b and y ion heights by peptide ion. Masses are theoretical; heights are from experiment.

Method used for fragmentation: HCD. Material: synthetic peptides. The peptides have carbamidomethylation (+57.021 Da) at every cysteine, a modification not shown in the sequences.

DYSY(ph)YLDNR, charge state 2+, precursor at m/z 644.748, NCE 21
175.119; 7 (y1) / 279.098; 48 (b2) / 289.162; 21 (y2) / 366.130; 16 (b3) / 404.189; 40 (y3) / 505.703; 93 (y7^2+) / 517.273; 24 (y4) / 587.234; 15 (y8^2+) / 609.159; 13 (b4) / 680.336; 52 (y5)
772.223; 10 (b5) / 885.307; 9 (b6) / 923.366; 36 (y6) / 1000.334; 8 (b7) / 1010.398; 100 (y7)

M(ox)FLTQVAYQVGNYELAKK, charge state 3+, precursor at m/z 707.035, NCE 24
147.113; 4 (y1) / 275.208; 3 (y2) / 295.111; 38 (b2) / 346.245; 3 (y3) / 408.195; 40 (b3) / 433.243; 1 (y7^2+) / 459.329; 3 (y4) / 461.753; 6 (y8^2+) / 509.243; 6 (b4) / 511.287; 5 (y9^2+)
575.317; 4 (y10^2+) / 588.372; 2 (y5) / 637.301; 5 (b5) / 656.848; 13 (y11^2+) / 692.367; 21 (y12^2+) / 736.370; 9 (b6) / 741.901; 19 (y13^2+) / 751.435; 3 (y6) / 805.930; 21 (y14^2+) / 807.407; 15 (b7)
856.454; 100 (y15^2+) / 865.478; 5 (y7) / 912.996; 76 (y16^2+) / 922.499; 32 (y8) / 970.470; 3 (b8) / 986.531; 14 (y17^2+) / 1021.568; 15 (y9) / 1098.529; 4 (b9) / 1149.626; 6 (y10) / 1312.690; 5 (y11)
1383.727; 3 (y12) / 1482.795; 1 (y13)

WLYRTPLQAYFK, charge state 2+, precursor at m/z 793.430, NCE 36
147.113; 80 (y1) / 294.181; 100 (y2) / 300.171; 23 (b2) / 409.221; 9 (b6^2+) / 457.245; 30 (y3) / 465.763; 13 (b7^2+) / 528.282; 17 (y4) / 529.793; 33 (b8^2+) / 565.311; 18 (b9^2+) / 619.335; 23 (b4)
643.848; 2 (y10^2+) / 656.340; 7 (y5) / 700.390; 3 (y11^2+) / 720.383; 17 (b5) / 866.477; 13 (y7) / 930.520; 61 (b7) / 967.525; 6 (y8) / 1058.578; 53 (b8) / 1129.615; 88 (b9) / 1286.689; 12 (y10)
1292.679; 41 (b10) / 1399.773; 3 (y11) / 1439.747; 4 (b11)

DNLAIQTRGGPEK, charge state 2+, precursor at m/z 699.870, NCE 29
147.113; 18 (y1) / 230.077; 100 (b2) / 343.161; 89 (b3) / 373.208; 10 (y3) / 414.198; 79 (b4) / 430.230; 4 (y4) / 436.733; 4 (y8^2+) / 487.251; 11 (y5) / 493.275; 18 (y9^2+) / 527.282; 16 (b5)
528.793; 36 (y10^2+) / 585.336; 41 (y11^2+) / 642.357; 56 (y12^2+) / 643.352; 11 (y6) / 744.400; 33 (y7) / 756.389; 1 (b7) / 872.458; 85 (y8) / 912.490; 9 (b8) / 969.511; 4 (b9) / 985.543; 82 (y9)
1026.533; 14 (b10) / 1056.580; 67 (y10) / 1169.664; 8 (y11) / 1252.628; 16 (b12)

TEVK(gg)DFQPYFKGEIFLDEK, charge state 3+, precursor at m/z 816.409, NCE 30
147.113; 19 (y1) / 231.098; 100 (b2) / 276.155; 36 (y2) / 330.166; 9 (b3) / 391.182; 15 (y3) / 504.266; 8 (y4) / 539.793; 9 (y9^2+) / 572.304; 9 (b4) / 613.327; 11 (y10^2+) / 651.335; 12 (y5)
743.385; 44 (y12^2+) / 880.948; 15 (y14^2+) / 938.462; 36 (y15^2+) / 950.483; 40 (y8) / 962.458; 14 (b7) / 1059.510; 27 (b8) / 1078.578; 23 (y9) / 1109.065; 14 (y17^2+) / 1225.646; 15 (y10) / 1485.762; 15 (y12)

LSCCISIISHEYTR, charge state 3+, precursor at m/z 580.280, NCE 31
175.119; 10 (y1) / 201.123; 38 (b2) / 276.167; 3 (y2) / 353.169; 14 (y5^2+) / 361.154; 10 (b3) / 396.685; 18 (y6^2+) / 439.230; 20 (y3) / 453.227; 22 (y7^2+) / 509.769; 14 (y8^2+) / 521.185; 16 (b4)
553.285; 78 (y9^2+) / 568.273; 28 (y4) / 609.828; 54 (y10^2+) / 689.843; 74 (y11^2+) / 705.331; 34 (y5) / 769.858; 79 (y12^2+) / 792.363; 97 (y6) / 813.374; 100 (y13^2+) / 905.448; 91 (y7) / 1018.532; 24 (y8)
1105.564; 94 (y9) / 1218.648; 15 (y10) / 1378.678; 7 (y11)

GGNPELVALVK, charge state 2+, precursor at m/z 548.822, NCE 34
115.050; 14 (b2) / 147.113; 24 (y1) / 229.093; 14 (b3) / 246.181; 14 (y2) / 359.265; 10 (y3) / 430.302; 24 (y4) / 434.779; 100 (y8^2+) / 529.371; 20 (y5) / 642.455; 39 (y6) / 771.497; 31 (y7)
868.550; 61 (y8)

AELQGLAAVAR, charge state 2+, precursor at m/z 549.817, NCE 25
175.119; 3 (y1) / 201.087; 43 (b2) / 246.156; 8 (y2) / 314.171; 19 (b3) / 345.224; 8 (y3) / 393.235; 10 (y8^2+) / 416.262; 16 (y4) / 442.230; 9 (b4) / 449.777; 35 (y9^2+) / 487.299; 38 (y5)
499.251; 5 (b5) / 514.298; 1 (y10^2+) / 600.383; 13 (y6) / 612.335; 5 (b6) / 657.404; 100 (y7) / 683.372; 3 (b7) / 754.409; 2 (b8) / 785.463; 48 (y8) / 853.478; 1 (b9) / 898.547; 20 (y9)